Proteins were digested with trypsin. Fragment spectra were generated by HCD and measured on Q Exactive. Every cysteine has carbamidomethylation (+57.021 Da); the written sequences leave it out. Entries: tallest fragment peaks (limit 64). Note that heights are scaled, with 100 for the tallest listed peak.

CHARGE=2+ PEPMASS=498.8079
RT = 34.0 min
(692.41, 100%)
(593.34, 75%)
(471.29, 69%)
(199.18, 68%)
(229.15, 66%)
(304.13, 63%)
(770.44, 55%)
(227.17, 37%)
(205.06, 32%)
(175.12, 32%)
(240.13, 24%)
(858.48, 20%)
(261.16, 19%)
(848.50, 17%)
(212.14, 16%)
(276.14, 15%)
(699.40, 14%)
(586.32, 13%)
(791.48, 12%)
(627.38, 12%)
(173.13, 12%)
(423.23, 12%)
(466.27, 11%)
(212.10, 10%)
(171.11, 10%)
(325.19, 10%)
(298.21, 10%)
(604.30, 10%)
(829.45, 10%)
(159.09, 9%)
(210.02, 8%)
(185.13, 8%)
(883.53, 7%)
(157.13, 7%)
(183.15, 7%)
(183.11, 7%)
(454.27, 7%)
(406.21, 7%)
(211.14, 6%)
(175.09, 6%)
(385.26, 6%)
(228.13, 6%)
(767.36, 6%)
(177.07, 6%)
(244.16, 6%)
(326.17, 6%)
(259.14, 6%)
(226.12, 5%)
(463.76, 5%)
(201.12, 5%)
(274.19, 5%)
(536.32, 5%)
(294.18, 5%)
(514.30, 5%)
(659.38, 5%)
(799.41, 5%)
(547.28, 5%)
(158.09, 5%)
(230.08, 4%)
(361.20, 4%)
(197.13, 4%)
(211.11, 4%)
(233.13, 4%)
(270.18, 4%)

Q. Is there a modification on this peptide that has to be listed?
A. No, none to report.

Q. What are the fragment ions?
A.
mz,ion
261.16,y2
471.29,y4
586.32,y5
699.40,y6
770.44,y7
883.53,y8
227.17,b2
298.21,b3
454.27,y4-NH3
199.18,a2
325.19,internal-PLN
326.17,internal-LDP

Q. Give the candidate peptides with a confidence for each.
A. LLALDPLNK
Match probability: 0.99

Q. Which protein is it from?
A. L-galactono-1,4-lactone dehydrogenase, mitochondrial (LOC104221614, A0A1U7W9S8, Nicotiana sylvestris), residues 381 to 389 (other genes whose proteins hold it: 4).

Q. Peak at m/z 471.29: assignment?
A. The peak at m/z 471.29 is the ion y4, which here means the last 4 residues (PLNK), charge 1+.

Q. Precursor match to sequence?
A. The m/z calculates to 498.8080, so the error is -0.3 ppm.

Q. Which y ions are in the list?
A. y2, y4, y5, y6, y7 and y8.